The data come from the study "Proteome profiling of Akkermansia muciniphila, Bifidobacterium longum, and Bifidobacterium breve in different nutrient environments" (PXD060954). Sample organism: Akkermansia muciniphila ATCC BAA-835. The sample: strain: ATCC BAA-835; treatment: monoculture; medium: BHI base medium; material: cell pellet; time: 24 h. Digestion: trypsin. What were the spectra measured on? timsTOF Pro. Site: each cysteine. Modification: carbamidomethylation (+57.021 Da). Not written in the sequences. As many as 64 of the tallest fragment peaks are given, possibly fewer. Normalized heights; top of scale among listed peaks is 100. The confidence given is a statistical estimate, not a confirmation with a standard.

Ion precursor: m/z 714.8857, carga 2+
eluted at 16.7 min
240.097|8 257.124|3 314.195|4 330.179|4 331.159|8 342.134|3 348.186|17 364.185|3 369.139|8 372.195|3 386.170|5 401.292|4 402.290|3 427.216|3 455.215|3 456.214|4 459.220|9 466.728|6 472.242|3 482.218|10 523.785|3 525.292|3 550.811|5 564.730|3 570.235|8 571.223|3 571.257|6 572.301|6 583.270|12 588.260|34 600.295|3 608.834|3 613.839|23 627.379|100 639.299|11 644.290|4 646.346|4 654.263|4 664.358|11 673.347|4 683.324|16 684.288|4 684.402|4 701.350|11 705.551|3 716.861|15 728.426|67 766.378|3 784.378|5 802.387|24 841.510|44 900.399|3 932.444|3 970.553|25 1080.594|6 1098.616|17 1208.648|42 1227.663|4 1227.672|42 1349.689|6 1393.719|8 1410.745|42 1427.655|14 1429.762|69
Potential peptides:
  TTQQELTPELIR	99%
Modified residues: none
Elemental formula: C61H105N17O22
Monoisotopic mass: 1427.7620 Da
Bond coverage: 8 of 11
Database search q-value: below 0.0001
From protein: Iron-sulfur cluster carrier protein (Amuc_2037, B2UP76)
Residues: 2-13
Species: Akkermansia muciniphila
Precursor neutral mass: 1427.757 Da
Matched peaks:
401.292	y3
627.379	y5
728.426	y6
841.510	y7
970.553	y8
1098.616	y9
613.839	y10²⁺
664.358	y11²⁺
331.159	b3
459.220	b4
588.260	b5
701.350	b6
802.387	b7
1080.594	y9-H2O
1208.648	y10-H2O
683.324	b6-H2O
784.378	b7-H2O
673.347	a6
257.124	internal QQ